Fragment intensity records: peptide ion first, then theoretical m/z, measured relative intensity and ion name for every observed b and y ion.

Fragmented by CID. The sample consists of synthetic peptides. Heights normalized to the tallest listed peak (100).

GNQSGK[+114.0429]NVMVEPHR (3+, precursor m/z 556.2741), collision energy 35
172.072 (rel. int. 3) b2
175.119 (rel. int. 6) y1
205.119 (rel. int. 6) y3++
269.640 (rel. int. 3) y4++
300.130 (rel. int. 10) b3
312.178 (rel. int. 3) y2
319.174 (rel. int. 7) y5++
343.664 (rel. int. 2) b6++
384.695 (rel. int. 21) y6++
387.162 (rel. int. 9) b4
409.231 (rel. int. 73) y3
434.229 (rel. int. 8) y7++
444.184 (rel. int. 4) b5
450.220 (rel. int. 19) b8++
491.250 (rel. int. 17) y8++
515.740 (rel. int. 17) b9++
538.273 (rel. int. 100) y4
565.275 (rel. int. 4) b10++
612.319 (rel. int. 18) y9++
629.796 (rel. int. 17) b11++
637.342 (rel. int. 82) y5
640.830 (rel. int. 49) y10++
678.322 (rel. int. 2) b12++
684.346 (rel. int. 92) y11++
686.322 (rel. int. 9) b6
746.852 (rel. int. 14) b13++
748.375 (rel. int. 18) y12++
768.382 (rel. int. 60) y6
800.365 (rel. int. 5) b7
805.397 (rel. int. 4) y13++
867.451 (rel. int. 3) y7
899.433 (rel. int. 11) b8
981.493 (rel. int. 2) y8
1030.474 (rel. int. 4) b9
1129.542 (rel. int. 1) b10
1258.584 (rel. int. 1) b11

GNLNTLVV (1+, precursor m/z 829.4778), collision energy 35
399.199 (rel. int. 2) b4
500.246 (rel. int. 6) b5
613.330 (rel. int. 57) b6
712.399 (rel. int. 100) b7

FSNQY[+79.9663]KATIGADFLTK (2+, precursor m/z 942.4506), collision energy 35
349.151 (rel. int. 2) b3
361.245 (rel. int. 7) y3
432.745 (rel. int. 1) y8++
477.209 (rel. int. 6) b4
483.269 (rel. int. 2) y9++
508.313 (rel. int. 39) y4
510.713 (rel. int. 2) b8++
518.787 (rel. int. 2) y10++
567.255 (rel. int. 4) b9++
595.766 (rel. int. 3) b10++
623.340 (rel. int. 16) y5
631.284 (rel. int. 4) b11++
688.798 (rel. int. 12) b12++
694.377 (rel. int. 12) y6
704.350 (rel. int. 6) y12++
720.239 (rel. int. 38) b5
751.398 (rel. int. 100) y7
762.332 (rel. int. 11) b13++
768.379 (rel. int. 10) y13++
818.874 (rel. int. 9) b14++
825.400 (rel. int. 23) y14++
848.334 (rel. int. 18) b6
864.483 (rel. int. 34) y8
868.916 (rel. int. 13) y15++
869.398 (rel. int. 16) b15++
919.371 (rel. int. 46) b7
965.530 (rel. int. 42) y9
1020.419 (rel. int. 14) b8
1036.567 (rel. int. 40) y10
1133.503 (rel. int. 51) b9
1164.662 (rel. int. 29) y11
1190.524 (rel. int. 7) b10
1261.561 (rel. int. 11) b11
1376.588 (rel. int. 37) b12
1407.692 (rel. int. 12) y12
1523.657 (rel. int. 8) b13
1636.741 (rel. int. 11) b14
1736.825 (rel. int. 3) y15
1737.788 (rel. int. 8) b15

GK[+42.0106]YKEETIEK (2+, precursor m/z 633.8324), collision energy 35
228.134 (rel. int. 32) b2
276.155 (rel. int. 21) y2
389.239 (rel. int. 9) y3
391.198 (rel. int. 28) b3
438.737 (rel. int. 2) y7++
439.716 (rel. int. 2) b7++
490.287 (rel. int. 41) y4
496.258 (rel. int. 2) b8++
519.293 (rel. int. 4) b4
520.269 (rel. int. 29) y8++
560.780 (rel. int. 4) b9++
605.322 (rel. int. 14) y9++
619.330 (rel. int. 27) y5
648.335 (rel. int. 17) b5
748.372 (rel. int. 62) y6
777.378 (rel. int. 40) b6
876.467 (rel. int. 68) y7
878.425 (rel. int. 27) b7
991.509 (rel. int. 50) b8
1039.531 (rel. int. 100) y8
1120.552 (rel. int. 50) b9